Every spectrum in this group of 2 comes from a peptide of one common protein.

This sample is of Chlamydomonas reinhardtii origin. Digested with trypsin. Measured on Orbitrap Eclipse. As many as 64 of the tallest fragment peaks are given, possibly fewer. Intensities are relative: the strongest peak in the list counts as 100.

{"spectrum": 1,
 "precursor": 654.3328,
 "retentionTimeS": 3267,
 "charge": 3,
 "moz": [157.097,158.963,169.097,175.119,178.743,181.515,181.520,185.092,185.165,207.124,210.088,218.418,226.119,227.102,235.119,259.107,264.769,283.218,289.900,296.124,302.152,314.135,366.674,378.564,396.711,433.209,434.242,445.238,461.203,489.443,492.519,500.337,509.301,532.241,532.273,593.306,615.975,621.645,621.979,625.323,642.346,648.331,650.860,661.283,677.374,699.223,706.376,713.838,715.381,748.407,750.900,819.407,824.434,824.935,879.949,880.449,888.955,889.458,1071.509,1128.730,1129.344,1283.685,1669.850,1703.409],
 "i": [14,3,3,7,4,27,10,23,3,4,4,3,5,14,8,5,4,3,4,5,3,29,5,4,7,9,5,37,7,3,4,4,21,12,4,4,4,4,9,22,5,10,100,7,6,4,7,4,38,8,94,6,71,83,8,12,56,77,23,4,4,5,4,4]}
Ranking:
1) SPEFAEPADRLAAFGNLR - 99%
Ion assignments:
175.119,y1
677.374,y6
748.407,y7
509.301,y9^2
650.860,y12^2
715.381,y13^2
750.900,y14^2
824.434,y15^2
888.955,y16^2
625.323,y17^3
185.092,b2
314.135,b3
461.203,b4
532.241,b5
661.283,b6
1283.685,y12-17
642.346,y12-17^2
706.376,y13-18^2
879.949,y16-18^2
880.449,y16-17^2
296.124,b3-18
157.097,a2
433.209,a4
648.331,parent-18^3
169.097,internal-PA
227.102,internal-PE
824.935,y15^2 13C
889.458,y16^2 13C

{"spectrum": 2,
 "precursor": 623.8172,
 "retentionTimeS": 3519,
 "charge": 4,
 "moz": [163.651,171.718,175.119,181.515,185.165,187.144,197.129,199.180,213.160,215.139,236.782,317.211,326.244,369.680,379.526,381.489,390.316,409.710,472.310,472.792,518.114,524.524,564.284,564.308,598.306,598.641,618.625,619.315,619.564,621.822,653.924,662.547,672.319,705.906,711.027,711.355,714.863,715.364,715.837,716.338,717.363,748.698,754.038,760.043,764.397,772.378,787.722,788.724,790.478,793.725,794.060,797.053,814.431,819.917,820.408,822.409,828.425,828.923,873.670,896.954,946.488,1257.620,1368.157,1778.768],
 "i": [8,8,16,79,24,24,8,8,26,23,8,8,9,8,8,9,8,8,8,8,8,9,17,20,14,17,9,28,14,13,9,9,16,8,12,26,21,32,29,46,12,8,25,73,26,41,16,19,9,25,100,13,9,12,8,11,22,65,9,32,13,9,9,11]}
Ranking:
1) LTEQEVHQVWDC[+57.0215]VAQRIPQR - 99%
Ion assignments:
175.119,y1
564.308,y9^2
621.822,y10^2
714.863,y11^2
764.397,y12^2
828.425,y13^2
896.954,y14^2
598.306,y14^3
946.488,y15^2
760.043,y18^3
793.725,y19^3
215.139,b2
819.917,y13-17^2
197.129,b2-18
187.144,a2
619.315,parent-18^4
619.564,parent-17^4
598.641,y14^3 13C
715.364,y11^2 13C

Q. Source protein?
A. Flagellar associated protein (CHLRE_09g387689v5, A0A2K3DDV4).